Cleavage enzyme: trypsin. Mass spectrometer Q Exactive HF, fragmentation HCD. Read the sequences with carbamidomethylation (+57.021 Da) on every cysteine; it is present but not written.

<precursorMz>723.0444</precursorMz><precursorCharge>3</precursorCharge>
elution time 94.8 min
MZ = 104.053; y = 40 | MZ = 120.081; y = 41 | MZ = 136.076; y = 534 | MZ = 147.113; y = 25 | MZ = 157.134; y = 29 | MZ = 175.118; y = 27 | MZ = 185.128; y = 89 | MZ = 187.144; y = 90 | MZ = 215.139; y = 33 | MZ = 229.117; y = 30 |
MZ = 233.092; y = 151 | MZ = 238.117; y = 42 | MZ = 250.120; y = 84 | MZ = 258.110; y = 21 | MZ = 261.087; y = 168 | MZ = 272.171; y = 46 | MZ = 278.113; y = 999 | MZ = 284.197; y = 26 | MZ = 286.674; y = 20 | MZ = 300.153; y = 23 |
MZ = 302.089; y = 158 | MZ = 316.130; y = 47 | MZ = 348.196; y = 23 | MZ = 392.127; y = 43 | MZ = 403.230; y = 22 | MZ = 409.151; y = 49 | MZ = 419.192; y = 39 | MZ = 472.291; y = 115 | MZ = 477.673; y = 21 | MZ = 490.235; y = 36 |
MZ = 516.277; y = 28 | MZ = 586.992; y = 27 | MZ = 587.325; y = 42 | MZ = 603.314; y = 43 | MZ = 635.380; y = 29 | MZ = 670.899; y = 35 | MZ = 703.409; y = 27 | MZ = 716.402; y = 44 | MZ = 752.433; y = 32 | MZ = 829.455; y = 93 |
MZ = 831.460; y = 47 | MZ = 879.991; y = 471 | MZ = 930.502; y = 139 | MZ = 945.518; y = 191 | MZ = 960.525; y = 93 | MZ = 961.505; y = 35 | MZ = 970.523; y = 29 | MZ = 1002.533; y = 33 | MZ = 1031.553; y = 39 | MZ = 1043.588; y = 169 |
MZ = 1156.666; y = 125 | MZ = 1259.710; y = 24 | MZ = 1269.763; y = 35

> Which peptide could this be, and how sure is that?
YNMPSAYALLLTNKDTVPR
Confidence: 99%

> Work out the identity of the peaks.
| m/z | ion |
|---|---|
| 104.053 | immonium M |
| 136.076 | immonium Y |
| 157.134 | internal AL-CO |
| 175.118 | y1 |
| 185.128 | internal AL |
| 187.144 | internal LT-CO |
| 215.139 | internal LT |
| 250.120 | a2 |
| 261.087 | b2-NH3 |
| 272.171 | y2 |
| 278.113 | b2 |
| 392.127 | b3-NH3 |
| 409.151 | b3 |
| 419.192 | internal PSAY |
| 472.291 | y4 |
| 587.325 | y5 |
| 603.314 | internal PSAYAL |
| 635.380 | y11++ |
| 670.899 | y12++ |
| 752.433 | y13++ |
| 829.455 | y7 |
| 831.460 | y15++ |
| 879.991 | y16++ |
| 930.502 | y8 |
| 945.518 | y17++ |
| 1002.533 | y18++ |
| 1043.588 | y9 |
| 1156.666 | y10 |
| 1269.763 | y11 |

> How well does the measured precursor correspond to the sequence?
theoretical_mz=723.0454; error=-1.4 ppm.